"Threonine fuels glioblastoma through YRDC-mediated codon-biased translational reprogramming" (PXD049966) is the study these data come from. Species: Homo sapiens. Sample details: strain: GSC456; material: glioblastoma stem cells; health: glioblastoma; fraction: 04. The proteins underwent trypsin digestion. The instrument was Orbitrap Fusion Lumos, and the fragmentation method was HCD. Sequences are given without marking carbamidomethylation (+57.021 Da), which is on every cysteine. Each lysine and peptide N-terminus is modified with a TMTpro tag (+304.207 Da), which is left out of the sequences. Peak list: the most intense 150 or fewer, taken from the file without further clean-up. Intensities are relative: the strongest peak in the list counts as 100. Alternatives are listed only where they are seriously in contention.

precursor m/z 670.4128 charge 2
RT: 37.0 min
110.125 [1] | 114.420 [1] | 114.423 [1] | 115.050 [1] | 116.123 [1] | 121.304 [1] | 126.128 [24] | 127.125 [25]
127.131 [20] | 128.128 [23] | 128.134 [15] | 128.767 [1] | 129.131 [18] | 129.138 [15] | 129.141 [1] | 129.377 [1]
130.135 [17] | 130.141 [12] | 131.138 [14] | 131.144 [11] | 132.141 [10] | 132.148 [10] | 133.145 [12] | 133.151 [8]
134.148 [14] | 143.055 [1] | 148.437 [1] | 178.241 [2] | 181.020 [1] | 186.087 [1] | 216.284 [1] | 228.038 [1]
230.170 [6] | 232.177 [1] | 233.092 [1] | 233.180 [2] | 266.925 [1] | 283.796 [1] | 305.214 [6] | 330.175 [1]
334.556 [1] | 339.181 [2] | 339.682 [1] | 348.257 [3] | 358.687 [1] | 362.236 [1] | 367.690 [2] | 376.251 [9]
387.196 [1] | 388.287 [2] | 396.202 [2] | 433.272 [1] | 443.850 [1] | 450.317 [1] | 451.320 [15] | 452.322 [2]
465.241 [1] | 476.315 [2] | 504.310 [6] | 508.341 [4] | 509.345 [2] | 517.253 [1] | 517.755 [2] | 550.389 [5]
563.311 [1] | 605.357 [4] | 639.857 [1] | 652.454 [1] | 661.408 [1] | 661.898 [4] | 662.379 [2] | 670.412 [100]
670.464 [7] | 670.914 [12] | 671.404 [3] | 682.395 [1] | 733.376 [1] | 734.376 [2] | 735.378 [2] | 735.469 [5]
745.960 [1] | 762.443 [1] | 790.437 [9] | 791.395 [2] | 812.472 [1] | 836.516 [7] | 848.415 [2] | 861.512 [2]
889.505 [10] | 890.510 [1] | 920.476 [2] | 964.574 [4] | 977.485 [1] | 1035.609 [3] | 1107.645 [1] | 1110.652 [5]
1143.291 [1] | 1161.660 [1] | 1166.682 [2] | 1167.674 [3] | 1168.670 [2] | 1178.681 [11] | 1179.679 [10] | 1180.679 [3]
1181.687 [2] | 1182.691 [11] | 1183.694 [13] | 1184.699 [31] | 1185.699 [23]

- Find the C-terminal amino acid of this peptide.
  Lysine, K.

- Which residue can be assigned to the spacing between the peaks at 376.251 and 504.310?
  Difference 128.059, in line with glutamine (Q) (residue mass 128.059).

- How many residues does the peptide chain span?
  Number of residues: 7.

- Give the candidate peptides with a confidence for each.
    AQTGQVK	confident, 99%

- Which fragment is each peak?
  126.128  reporter ion
127.125  reporter ion
127.131  reporter ion
128.128  reporter ion
128.134  reporter ion
129.131  reporter ion
129.138  reporter ion
129.141  reporter ion
130.135  reporter ion
130.141  reporter ion
131.138  reporter ion
131.144  reporter ion
132.141  reporter ion
132.148  reporter ion
133.145  reporter ion
133.151  reporter ion
134.148  reporter ion
305.214  cleaved tag
348.257  a1+
376.251  b1+
451.320  y1+
452.322  y1+ isotope
476.315  a2+
504.310  b2+
550.389  y2+
605.357  b3+
661.408  precursor-H2O++
661.898  precursor-NH3++
662.379  b4+
670.412  precursor++
670.914  precursor++ isotope
735.469  y4+
762.443  a5+
790.437  b5+
836.516  y5+
861.512  a6+
889.505  b6+
890.510  b6+ isotope
964.574  y6+

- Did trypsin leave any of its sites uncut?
  Missed sites: 0.